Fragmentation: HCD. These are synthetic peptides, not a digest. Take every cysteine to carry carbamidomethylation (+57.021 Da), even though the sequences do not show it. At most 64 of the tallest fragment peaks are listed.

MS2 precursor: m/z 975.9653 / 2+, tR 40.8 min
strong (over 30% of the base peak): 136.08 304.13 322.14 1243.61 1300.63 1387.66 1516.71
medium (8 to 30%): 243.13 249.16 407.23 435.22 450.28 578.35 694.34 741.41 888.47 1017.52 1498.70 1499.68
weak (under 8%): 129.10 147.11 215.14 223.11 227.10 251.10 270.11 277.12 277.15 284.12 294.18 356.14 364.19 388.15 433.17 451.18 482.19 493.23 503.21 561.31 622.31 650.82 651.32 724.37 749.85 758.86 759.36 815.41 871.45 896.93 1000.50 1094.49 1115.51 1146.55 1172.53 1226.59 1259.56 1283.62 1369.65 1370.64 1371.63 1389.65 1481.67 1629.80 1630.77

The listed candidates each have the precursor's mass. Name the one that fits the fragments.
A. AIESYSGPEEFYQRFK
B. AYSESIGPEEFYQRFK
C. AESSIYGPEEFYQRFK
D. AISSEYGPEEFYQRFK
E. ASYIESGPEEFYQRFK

Which one? E, ASYIESGPEEFYQRFK.

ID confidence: 0.99
Marked peaks:
129.10 → y1-H2O
136.08 → immonium Y
147.11 → y1
215.14 → int IE-CO
223.11 → int SY-CO
227.10 → int PE
243.13 → int IE
251.10 → int SY
277.12 → int EF
277.15 → y2-NH3
284.12 → int GPE
294.18 → y2
304.13 → b3-H2O
322.14 → b3
356.14 → int PEE
364.19 → int SYI
407.23 → a4
435.22 → b4
450.28 → y3
503.21 → int PEEF
561.31 → y4-NH3
578.35 → y4
622.31 → y9^2+
650.82 → y10^2+
694.34 → y11^2+
724.37 → y5-NH3
741.41 → y5
749.85 → y12-H2O^2+
758.86 → y12^2+
759.36 → y12^2+ iso1
815.41 → y13^2+
871.45 → y6-NH3
888.47 → y6
896.93 → y14^2+
1000.50 → y7-NH3
1017.52 → y7
1146.55 → y8
1226.59 → y9-NH3
1243.61 → y9
1283.62 → y10-NH3
1300.63 → y10
1369.65 → y11-H2O
1370.64 → y11-NH3
1387.66 → y11
1498.70 → y12-H2O
1499.68 → y12-NH3
1516.71 → y12
1629.80 → y13